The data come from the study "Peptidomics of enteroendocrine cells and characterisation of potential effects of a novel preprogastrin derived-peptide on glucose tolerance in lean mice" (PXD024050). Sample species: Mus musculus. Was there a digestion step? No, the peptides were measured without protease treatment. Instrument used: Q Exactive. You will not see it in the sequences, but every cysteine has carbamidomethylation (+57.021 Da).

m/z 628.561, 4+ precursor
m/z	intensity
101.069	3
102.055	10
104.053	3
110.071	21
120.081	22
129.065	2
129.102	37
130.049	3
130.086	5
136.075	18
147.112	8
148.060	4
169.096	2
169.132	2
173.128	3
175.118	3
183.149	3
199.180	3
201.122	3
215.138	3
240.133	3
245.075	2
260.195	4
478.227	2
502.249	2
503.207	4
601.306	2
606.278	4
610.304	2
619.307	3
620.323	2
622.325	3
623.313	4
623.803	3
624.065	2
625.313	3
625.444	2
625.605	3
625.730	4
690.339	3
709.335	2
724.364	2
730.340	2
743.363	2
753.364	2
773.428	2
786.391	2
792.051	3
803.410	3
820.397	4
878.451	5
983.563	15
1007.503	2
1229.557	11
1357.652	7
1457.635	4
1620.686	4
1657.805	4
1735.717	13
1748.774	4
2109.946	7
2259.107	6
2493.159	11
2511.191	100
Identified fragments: 147.112 (y1), 260.195 (y2), 878.451 (y7), 1007.503 (y8), 792.051 (y21^3), 1229.557 (b12), 1357.652 (b13), 502.249 (b14^3), 1748.774 (b16), 129.102 (y1-18), 130.086 (y1-17), 606.278 (b12-18^2), 624.065 (precursor-18^4), 478.227 (internal YGEK), 102.055 (imm(E)), 110.071 (imm(H)), 120.081 (imm(F)), 136.075 (imm(Y))
First choice: HNGTGGRSIYGEKFEDENFILK 90%
Molecular formula: C111H167N31O36
Intensity explained: 39%
Backbone bonds with an ion: 8 of 21
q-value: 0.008
Species: Mus musculus
Measured neutral mass: 2510.215 Da
Order not fixed by the main ion series: N2-E12, E17-I20